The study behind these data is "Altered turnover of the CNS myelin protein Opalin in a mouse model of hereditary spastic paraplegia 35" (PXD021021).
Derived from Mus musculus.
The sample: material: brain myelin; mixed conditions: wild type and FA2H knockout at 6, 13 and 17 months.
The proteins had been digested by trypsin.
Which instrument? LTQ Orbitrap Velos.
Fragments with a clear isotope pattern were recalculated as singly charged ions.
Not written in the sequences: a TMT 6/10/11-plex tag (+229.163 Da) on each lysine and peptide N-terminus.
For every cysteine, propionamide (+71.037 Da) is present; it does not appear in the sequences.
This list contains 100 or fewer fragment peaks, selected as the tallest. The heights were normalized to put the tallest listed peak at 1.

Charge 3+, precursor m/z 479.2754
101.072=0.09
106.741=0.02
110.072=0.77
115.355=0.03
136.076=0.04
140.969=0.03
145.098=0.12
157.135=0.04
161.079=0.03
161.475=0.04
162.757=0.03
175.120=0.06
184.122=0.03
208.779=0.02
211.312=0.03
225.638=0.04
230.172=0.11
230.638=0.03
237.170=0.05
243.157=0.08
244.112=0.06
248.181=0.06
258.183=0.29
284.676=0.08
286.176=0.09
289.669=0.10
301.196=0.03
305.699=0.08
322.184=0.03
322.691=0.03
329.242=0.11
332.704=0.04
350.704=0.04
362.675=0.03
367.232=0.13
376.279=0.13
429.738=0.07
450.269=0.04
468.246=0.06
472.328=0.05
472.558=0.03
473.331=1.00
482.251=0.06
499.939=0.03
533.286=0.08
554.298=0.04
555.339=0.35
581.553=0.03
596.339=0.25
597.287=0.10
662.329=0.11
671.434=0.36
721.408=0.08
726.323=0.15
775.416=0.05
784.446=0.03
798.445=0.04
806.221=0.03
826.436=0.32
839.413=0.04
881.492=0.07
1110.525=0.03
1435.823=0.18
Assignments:
y1: 376.28
y2: 473.33
y2^2+: 237.17
y3^2+: 305.70
y4: 784.45
y5: 881.49
y7^2+: 554.30
b1: 329.24
b3: 555.34
b5: 826.44
b6^2+: 482.25
a5: 798.45
parent: 1435.82
imm(H): 110.07
cleaved tag: 230.17
Top candidate: VPEPCHPK [0.99]
Monoisotopic mass: 1434.8059 Da; Share of listed intensity explained: 50%; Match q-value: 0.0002; From protein: Cornifin-B (Sprr1b, Q62267); Residues: 45-52; Protein's organism: Mus musculus